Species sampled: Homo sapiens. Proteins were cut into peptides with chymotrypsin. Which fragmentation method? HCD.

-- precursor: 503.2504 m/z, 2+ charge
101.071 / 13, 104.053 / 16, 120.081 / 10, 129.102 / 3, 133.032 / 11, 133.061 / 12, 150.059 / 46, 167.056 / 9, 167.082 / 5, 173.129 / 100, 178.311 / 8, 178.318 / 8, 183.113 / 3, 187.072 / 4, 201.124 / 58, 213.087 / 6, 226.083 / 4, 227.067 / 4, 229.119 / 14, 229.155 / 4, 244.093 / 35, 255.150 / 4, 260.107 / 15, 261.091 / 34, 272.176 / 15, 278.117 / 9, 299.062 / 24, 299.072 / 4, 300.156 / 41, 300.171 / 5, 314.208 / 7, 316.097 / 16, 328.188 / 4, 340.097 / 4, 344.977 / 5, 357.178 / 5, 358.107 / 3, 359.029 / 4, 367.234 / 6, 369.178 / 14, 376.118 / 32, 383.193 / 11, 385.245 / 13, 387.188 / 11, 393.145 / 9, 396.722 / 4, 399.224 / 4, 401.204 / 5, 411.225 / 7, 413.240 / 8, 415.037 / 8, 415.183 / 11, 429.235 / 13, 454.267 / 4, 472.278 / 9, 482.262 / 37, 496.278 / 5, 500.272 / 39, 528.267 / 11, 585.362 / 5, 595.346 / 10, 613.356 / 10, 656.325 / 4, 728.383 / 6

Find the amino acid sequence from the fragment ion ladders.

Precursor m/z = 503.2504, charge = 2+, neutral mass = 1004.486 Da.

Start at 19.018 (water plus a proton) and follow the y series from the C-terminus:
y1 150.059: +131.041 = M
y2 278.117: +128.058 = Q
y3 393.145: +115.028 = D
Spacing between the final y ion and MH+: 612.35 = a gap (residues unknown)

b fragments, read from the N-terminus, starting with one proton (1.007):
b2 201.124: +200.117 = possibly L/I + S, or T + V (order not shown)
b3 314.208: +113.084 = L/I
b4 429.235: +115.027 = D
b5 500.272: +71.037 = A
b6 613.356: +113.084 = L/I
b7 728.383: +115.027 = D
Going from the last b ion to the whole peptide (MH+ minus water): 259.10 = possibly C(+57.02) + V, or M + Q (order not shown)

From these steps alone: [200.117 Da]LDALDQM. Leu and Ile weigh the same, so both are written L.

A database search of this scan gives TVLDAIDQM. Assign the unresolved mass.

200.117 = TV (calculated 200.116)
Its calculated mass is 1004.485 Da, and the precursor gives 1004.486.

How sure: 0.99
Assigned peaks: y1 (150.059) | y2 (278.117) | y3 (393.145) | b2 (201.124) | b3 (314.208) | b4 (429.235) | b5 (500.272) | b6 (613.356) | b7 (728.383) | y2-H2O (260.107) | y2-NH3 (261.091) | y3-NH3 (376.118) | b2-H2O (183.113) | b4-H2O (411.225) | b5-H2O (482.262) | b6-H2O (595.346) | a2 (173.129) | a5 (472.278) | a6 (585.362) | internal DA (187.072) | internal LD (229.119) | internal DQ (244.093) | internal LDA (300.156) | internal VLD (328.188) | internal IDQ (357.178) | internal VLDA (399.224) | internal LDAI (413.240) | internal DAID (415.183) | Q immonium (101.071) | M immonium (104.053)